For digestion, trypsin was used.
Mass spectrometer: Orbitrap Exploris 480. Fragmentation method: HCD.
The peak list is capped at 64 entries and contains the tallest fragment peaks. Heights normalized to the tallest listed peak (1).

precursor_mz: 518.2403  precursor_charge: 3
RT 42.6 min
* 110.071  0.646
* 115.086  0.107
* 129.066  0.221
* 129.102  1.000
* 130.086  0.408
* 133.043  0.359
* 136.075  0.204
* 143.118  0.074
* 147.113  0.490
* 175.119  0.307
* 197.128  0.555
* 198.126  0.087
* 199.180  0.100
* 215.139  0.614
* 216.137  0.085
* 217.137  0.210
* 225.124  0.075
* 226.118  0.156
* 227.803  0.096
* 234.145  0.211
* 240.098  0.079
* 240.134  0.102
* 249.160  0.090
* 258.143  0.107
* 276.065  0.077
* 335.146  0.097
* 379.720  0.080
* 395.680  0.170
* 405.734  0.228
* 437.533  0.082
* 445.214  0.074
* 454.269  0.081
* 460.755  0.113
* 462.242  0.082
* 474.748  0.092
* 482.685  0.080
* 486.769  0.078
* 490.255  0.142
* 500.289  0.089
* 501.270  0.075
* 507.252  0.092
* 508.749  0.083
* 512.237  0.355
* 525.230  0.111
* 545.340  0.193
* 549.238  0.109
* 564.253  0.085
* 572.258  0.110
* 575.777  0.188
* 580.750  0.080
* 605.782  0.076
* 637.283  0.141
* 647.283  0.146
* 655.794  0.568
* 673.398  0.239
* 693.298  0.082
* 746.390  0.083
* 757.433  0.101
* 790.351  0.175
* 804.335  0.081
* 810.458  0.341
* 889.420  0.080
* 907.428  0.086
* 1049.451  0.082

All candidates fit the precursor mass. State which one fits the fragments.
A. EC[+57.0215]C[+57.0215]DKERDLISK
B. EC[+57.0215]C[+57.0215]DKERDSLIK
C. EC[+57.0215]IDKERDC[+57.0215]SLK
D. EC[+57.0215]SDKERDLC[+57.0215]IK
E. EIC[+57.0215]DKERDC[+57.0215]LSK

Answer E: EIC[+57.0215]DKERDC[+57.0215]LSK. Matching b and y ions: 2 for A, 1 for B, 4 for C, 1 for D and 6 for E.

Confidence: confident, 99%
Peak labels:
- 129.102: y1-H2O
- 130.086: y1-NH3
- 133.043: immonium C(cam)
- 147.113: y1
- 215.139: a2
- 216.137: y2-H2O
- 225.124: b2-H2O
- 234.145: y2
- 437.533: y10+++
- 445.214: y7-H2O++
- 507.252: y4
- 512.237: parent-H2O+++
- 575.777: y9++
- 647.283: y10-NH3++
- 655.794: y10++
- 889.420: y7-H2O
- 907.428: y7